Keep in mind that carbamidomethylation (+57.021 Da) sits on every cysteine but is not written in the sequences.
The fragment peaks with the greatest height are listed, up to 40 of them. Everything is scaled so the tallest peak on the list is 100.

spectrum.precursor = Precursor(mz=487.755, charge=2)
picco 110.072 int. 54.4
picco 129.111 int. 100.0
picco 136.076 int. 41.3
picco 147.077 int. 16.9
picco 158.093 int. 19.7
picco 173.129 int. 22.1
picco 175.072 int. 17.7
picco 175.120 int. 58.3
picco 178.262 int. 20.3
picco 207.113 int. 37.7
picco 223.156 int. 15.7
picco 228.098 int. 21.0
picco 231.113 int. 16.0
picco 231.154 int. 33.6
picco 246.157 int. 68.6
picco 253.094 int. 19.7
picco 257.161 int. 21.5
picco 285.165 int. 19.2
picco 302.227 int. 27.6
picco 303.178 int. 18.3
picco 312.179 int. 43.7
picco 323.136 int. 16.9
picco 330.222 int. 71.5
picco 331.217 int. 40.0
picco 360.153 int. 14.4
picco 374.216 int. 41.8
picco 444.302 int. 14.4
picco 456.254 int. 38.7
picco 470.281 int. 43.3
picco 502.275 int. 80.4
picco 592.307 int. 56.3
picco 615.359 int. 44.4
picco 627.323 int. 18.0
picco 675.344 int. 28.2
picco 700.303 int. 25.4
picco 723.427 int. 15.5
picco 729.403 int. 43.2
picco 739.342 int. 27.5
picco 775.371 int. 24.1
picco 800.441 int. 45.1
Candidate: SSANIQAGAR (confidence 99%)
Mods: none
Explained intensity: 35%
Bonds covered: 8 of 9
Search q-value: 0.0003
Observed mass: 973.495 Da
Order taken from the database: none
Fragment ions: 502.28 is y5 | 246.16 is y2 | 175.12 is y1 | 800.44 is y8 | 615.36 is y6 | 729.40 is y7 | 374.22 is y4 | 228.10 is b3-H2O | 158.09 is y1-NH3 | 303.18 is y3 | 175.07 is b2 | 147.08 is a2 | 360.15 is b4

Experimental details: The origin of the sample is Rhizobium etli CFN 42. Sample details: strain: CFN42; material: free-living cells; setting: free-living culture; time: 6 h growth; medium: minimal medium with ammonium chloride and succinate. The protease here was trypsin. Instrument = LTQ; fragmentation = HCD.